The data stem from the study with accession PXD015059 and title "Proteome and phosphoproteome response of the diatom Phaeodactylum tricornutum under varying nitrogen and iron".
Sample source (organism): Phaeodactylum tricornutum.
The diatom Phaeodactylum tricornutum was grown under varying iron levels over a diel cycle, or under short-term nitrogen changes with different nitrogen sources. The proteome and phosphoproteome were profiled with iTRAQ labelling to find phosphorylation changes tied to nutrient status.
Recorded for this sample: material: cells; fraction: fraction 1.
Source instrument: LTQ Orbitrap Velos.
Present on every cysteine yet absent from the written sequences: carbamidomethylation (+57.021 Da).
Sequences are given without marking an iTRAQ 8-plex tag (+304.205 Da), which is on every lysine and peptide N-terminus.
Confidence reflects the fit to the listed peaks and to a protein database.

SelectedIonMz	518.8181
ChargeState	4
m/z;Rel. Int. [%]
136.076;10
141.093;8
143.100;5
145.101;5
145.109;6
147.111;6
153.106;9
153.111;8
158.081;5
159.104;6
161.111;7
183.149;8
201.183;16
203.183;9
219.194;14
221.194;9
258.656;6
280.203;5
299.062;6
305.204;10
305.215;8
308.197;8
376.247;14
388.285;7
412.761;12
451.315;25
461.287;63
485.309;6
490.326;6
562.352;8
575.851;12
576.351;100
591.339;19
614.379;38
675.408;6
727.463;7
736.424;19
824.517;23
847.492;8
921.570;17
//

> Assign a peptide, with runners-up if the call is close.
ATGGAGKPPLYK
Match probability: 99%

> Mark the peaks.
- 451.315: y1
- 614.379: y2
- 727.463: y3
- 824.517: y4
- 412.761: y4++
- 921.570: y5
- 461.287: y5++
- 376.247: b1
- 591.339: b4
- 576.351: b7++
- 308.197: int. PPL
- 490.326: int. GK
- 136.076: imm. Y
- 305.215: cleaved tag